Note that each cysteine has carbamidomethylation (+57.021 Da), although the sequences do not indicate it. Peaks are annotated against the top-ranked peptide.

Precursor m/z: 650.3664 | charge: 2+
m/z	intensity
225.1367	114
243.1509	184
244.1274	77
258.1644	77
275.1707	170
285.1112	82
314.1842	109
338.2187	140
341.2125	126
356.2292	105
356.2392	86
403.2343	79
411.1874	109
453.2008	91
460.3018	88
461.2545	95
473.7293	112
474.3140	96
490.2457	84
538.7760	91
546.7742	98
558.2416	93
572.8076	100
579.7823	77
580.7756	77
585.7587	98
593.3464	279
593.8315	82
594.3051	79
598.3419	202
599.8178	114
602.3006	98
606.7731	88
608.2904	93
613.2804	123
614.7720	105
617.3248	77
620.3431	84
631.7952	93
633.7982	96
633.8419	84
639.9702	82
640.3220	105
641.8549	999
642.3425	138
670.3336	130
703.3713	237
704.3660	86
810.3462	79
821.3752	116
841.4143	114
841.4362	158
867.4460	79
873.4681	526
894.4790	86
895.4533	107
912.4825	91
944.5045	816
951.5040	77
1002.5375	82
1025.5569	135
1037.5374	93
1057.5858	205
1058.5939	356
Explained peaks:
275.1707  y2
703.3713  y6
873.4681  y8
944.5045  y9
1057.5858  y10
593.3464  y11^2
356.2292  b3
841.4362  b8
912.4825  b9
1025.5569  b10
225.1367  b2-H2O
338.2187  b3-H2O
894.4790  b9-H2O
895.4533  b9-NH3
641.8549  prec-NH3^2
Peptide call: NKLAGLEDALQK 0.99
Molecular formula: C56H98N16O19 | Precursor mass error: -0.9 ppm | Matched intensity: 45% | Backbone bonds with an ion: 8 of 11 | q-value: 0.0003 | Precursor neutral mass: 1298.718 Da | Residues whose order the peaks leave open: G5-L6, E7-D8, Q11-K12

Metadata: organism=Bos taurus. Conditions of this sample: material: feces; setting: rewilded free-ranging herd, forest and coastal foraging; extract: microbial cell protein, in-gel tryptic digest. enzyme=trypsin. Source instrument: timsTOF Pro.